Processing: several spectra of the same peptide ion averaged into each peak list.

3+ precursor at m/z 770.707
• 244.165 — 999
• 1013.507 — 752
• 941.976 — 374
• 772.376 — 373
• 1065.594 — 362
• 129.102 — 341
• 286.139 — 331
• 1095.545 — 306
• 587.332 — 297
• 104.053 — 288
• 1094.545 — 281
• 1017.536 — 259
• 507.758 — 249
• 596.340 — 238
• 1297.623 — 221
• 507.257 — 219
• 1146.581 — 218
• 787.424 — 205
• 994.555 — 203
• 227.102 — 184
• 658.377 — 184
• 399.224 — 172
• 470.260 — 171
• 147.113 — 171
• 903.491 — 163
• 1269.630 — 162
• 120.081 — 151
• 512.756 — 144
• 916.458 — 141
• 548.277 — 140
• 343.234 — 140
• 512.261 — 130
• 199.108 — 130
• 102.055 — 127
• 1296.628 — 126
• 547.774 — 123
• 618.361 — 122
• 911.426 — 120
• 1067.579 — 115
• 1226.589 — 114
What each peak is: 102.055 = immonium E, 104.053 = immonium M, 120.081 = immonium F, 507.257 = y9 2+, 507.758 = y9 2+ M+1, 512.756 = b8 2+, 548.277 = b9 2+, 587.332 = y5, 658.377 = y6, 787.424 = y7, 911.426 = b7, 916.458 = y8, 1013.507 = y9, 1095.545 = b9, 1226.589 = b10, 1269.630 = y12-NH3, 1297.623 = b11
First choice: MFYRPTN(+0.98)LAMAPEEAPAMLR, strong
Modifications: deamidation on N7; Elemental formula: C102H160N26O29S3; Theoretical neutral mass: 2309.1007 Da; Share of listed intensity explained: 40%; Cleavages seen: 9 of 19

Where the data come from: The biological material was derived from Escherichia coli. Tandem mass spectra were obtained by HCD.